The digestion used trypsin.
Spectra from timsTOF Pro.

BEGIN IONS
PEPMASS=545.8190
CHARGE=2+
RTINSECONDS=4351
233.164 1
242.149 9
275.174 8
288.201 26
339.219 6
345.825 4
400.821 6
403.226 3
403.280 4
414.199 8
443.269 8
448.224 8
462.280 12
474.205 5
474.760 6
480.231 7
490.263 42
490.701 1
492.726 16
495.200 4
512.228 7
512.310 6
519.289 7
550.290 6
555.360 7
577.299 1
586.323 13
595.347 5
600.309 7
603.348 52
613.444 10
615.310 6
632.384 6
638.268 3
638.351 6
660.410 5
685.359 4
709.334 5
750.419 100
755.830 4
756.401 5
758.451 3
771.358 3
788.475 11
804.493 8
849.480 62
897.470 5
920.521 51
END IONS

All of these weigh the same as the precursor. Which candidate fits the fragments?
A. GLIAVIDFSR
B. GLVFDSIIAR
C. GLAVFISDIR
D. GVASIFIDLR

Option C. b and y ion matches: 1 for A, 1 for B, 8 for C and 2 for D.

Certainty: secure, 99%
Fragment ions: 750.419 (y6); 849.480 (y7); 603.348 (y5); 920.521 (y8); 490.263 (y4); 288.201 (y2); 586.323 (y5-NH3); 242.149 (b3); 403.226 (y3)